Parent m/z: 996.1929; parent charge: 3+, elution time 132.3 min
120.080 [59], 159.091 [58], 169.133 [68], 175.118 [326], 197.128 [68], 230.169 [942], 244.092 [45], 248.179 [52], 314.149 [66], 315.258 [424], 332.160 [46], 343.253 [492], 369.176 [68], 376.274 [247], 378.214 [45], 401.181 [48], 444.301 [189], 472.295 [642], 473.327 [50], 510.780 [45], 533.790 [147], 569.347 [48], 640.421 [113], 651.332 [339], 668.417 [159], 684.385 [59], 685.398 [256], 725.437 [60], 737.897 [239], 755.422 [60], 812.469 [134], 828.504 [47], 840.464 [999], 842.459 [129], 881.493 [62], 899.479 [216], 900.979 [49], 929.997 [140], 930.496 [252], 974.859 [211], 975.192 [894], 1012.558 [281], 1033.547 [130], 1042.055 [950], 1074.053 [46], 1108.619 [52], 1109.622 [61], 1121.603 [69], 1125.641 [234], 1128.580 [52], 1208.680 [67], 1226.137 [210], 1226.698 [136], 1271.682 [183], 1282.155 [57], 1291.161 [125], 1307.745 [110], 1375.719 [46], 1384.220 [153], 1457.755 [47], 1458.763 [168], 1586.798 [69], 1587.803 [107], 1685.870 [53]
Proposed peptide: [+229.1629]-IEPVGDPTM[+15.9949]VVEWYLNGRPLAASAR, high, 90%
PTMs: a TMT 6/10/11-plex tag on the N-terminus and oxidation on M9
Theoretical neutral mass: 2985.5585 Da
Mass error: -0.6 ppm
Share of listed intensity explained: 64%
Backbone bonds with an ion: 11 of 24
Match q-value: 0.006
Protein: Titin (sls, Q9I7U4)
Position in protein: 641-665
Measured neutral mass: 2985.557 Da
Residues whose order the peaks leave open: P7-E12, W13-Y14, N16-R18, P19-A24
Peak labels: 175.118 -> y1 +R; 685.398 -> y7; 1012.558 -> y10 +NGR; 1125.641 -> y11 +L; 737.897 -> y13^2+ +WY; 1074.053 -> y19^2+; 343.253 -> b1 +[+229.1629]-I; 472.295 -> b2 +E; 569.347 -> b3 +P; 668.417 -> b4 +V; 725.437 -> b5 +G; 840.464 -> b6 +D; 881.493 -> y9-NH3; 1108.619 -> y11-NH3; 1271.682 -> y12-NH3; 1457.755 -> y13-NH3; 1586.798 -> y14-NH3; 1685.870 -> y15-NH3; 1042.055 -> y19-CH4SO^2+; 1121.603 -> b9-CH4SO; 315.258 -> a1; 444.301 -> a2; 640.421 -> a4; 812.469 -> a6; 974.859 -> p-CH4SO^3+; 169.133 -> internal-PV-CO; 197.128 -> internal-PV; 369.176 -> internal-PVGD; 159.091 -> immonium W; 230.169 -> intact tag; 1109.622 -> y11-NH3 isotope; 1587.803 -> y14-NH3 isotope

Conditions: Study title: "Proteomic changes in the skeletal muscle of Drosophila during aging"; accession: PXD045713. The sample is from Drosophila melanogaster. Recorded for this sample: run type: fraction series; strain: w1118; material: thorax (skeletal muscle), male; mixed conditions: age 1 week and 8 weeks; fraction: 2. Digestion protease: trypsin. The mass spectrometer used was Orbitrap Fusion, with HCD as the fragmentation method.